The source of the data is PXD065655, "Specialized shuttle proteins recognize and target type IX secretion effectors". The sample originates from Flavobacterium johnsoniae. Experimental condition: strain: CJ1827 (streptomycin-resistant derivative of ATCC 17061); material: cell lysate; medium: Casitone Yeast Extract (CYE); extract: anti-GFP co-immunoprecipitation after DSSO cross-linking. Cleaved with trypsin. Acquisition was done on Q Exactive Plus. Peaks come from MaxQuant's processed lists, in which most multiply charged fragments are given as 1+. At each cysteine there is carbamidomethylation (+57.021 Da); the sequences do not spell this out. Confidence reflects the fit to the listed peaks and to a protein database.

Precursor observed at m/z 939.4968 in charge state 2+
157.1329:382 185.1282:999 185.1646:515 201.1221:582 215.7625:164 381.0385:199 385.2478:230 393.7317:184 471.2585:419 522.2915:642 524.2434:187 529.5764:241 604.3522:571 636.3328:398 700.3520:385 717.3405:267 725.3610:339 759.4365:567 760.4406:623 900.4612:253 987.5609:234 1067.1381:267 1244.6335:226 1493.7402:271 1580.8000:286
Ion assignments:
ion	m/z
a2	157.1329
b2	185.1282
b4	385.2478
internal INKD	471.2585
y4	522.2915
y5	636.3328
b7	700.3520
y13	1493.7402
y14	1580.8000
Proposed peptides:
  LALSGEELNTTINKDLF (highly likely, 90%)
PTMs: none; Theoretical neutral mass: 1876.9782 Da; Mass error: +0.4 ppm; Bonds covered: 6 of 16; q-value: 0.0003; Measured neutral mass: 1876.979 Da; Order not fixed by the main ion series: L1-A2, G5-E7, L8-I12, K14-F17